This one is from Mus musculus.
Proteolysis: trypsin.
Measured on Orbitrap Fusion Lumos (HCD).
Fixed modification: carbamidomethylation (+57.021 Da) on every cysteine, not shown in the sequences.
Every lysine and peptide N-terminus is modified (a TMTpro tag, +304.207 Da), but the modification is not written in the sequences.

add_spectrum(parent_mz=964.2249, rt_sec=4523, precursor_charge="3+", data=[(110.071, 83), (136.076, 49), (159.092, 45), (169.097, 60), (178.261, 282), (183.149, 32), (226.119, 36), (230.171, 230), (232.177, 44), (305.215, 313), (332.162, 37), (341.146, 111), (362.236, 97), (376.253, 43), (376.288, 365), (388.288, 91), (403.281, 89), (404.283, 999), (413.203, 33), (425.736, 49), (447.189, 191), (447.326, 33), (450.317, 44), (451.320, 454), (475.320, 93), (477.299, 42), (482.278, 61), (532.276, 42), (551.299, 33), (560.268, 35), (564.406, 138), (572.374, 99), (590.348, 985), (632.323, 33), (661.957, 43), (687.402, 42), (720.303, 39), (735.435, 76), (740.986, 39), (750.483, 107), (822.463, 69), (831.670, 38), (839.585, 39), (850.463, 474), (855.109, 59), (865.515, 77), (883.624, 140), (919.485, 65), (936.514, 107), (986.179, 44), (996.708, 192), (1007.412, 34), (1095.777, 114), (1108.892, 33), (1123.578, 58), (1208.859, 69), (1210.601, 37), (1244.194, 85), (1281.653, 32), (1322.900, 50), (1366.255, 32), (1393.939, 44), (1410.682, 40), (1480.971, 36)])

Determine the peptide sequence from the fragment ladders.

Since the precursor at m/z 964.2249 has charge 3+, its neutral mass is 2889.653 Da.

Reading from the C-terminal end, the y series starts at water plus a proton (19.018):
y1 451.320: +432.302 = K(+304.21)
y2 883.624: +432.304 = K(+304.21)
y3 996.708: +113.084 = L/I
y4 1095.777: +99.069 = V
y5 1208.859: +113.082 = L/I
y6 1322.900: +114.041 = N
y7 1393.939: +71.039 = A
y8 1480.971: +87.032 = S
From the last y ion to the whole peptide (MH+): 1409.69 = a gap that this step does not resolve

The b ions, taken from the N-terminus, build up from a proton (1.007):
b1 404.283: +403.276 = V with the terminal +304.21
b3 572.374: +168.091 = possibly A + P
b4 735.435: +163.061 = Y
b5 850.463: +115.028 = D
b7 1123.578: +273.115 = possibly C(+57.02) + L/I, or S + W
b8 1210.601: +87.023 = S
b9 1281.653: +71.052 = A
b10 1410.682: +129.029 = E

Combined: V<168.091>YD<273.115>SAESANLVLKK. These steps give only the mass of each gap. Read L as L or I.

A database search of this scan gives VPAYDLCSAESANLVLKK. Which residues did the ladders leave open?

168.091: PA, 168.090 by calculation
273.115: LC(+57.02), 273.115 by calculation
Total: 2889.646 Da calculated, 2889.653 Da from the precursor.

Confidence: 99%
Ions assigned: 136.08 (Imm-Y), 169.10 (internal PA), 305.22 (intact tag), 332.16 (internal PAY), 376.29 (a1), 404.28 (b1), 447.19 (internal PAYD), 451.32 (y1), 560.27 (internal PAYDL), 572.37 (b3), 661.96 (y6++), 720.30 (internal PAYDLC), 735.44 (b4), 740.99 (y8++), 822.46 (a5), 850.46 (b5), 883.62 (y2), 996.71 (y3), 1095.78 (y4), 1123.58 (b7), 1208.86 (y5), 1210.60 (b8), 1244.19 (y17++), 1281.65 (b9), 1322.90 (y6), 1393.94 (y7), 1410.68 (b10), 1480.97 (y8)